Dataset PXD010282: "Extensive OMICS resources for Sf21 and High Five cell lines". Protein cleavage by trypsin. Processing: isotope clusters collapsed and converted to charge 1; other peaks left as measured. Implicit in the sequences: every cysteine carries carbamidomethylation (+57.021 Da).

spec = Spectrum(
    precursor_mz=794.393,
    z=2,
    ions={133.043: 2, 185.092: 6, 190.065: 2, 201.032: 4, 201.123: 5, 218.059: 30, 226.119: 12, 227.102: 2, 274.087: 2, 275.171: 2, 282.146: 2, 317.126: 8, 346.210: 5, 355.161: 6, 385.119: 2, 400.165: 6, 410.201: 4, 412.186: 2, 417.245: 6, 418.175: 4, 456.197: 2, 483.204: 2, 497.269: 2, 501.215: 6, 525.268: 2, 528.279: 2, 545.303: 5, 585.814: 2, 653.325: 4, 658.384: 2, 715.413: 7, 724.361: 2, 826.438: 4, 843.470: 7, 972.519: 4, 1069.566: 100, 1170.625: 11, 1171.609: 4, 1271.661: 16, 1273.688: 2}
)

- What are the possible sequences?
  GCVTTPEQGLQAAQK
Confidence: 99%
Not ruled out: none

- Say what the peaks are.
  133.043: C(cam) immonium; 190.065: a2+; 201.123: internal-VT; 218.059: b2+; 227.102: internal-PE; 275.171: y2+; 317.126: b3+; 346.210: y3+; 355.161: internal-PEQ; 400.165: b4-H2O+; 412.186: internal-PEQG; 417.245: y4+; 418.175: b4+; 501.215: b5-H2O+; 525.268: internal-PEQGL; 528.279: y5-NH3+; 545.303: y5+; 585.814: y11++; 653.325: internal-PEQGLQ; 658.384: y6+; 715.413: y7+; 826.438: y8-NH3+; 843.470: y8+; 972.519: y9+; 1069.566: y10+; 1170.625: y11+; 1271.661: y12+

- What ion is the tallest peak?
  m/z 1069.566 is identified as y10+, representing the last 10 residues (PEQGLQAAQK), charge 1+.

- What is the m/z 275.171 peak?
  Ion: y2+. m/z: 275.171. Corresponds to the last 2 residues (QK), charge 1+.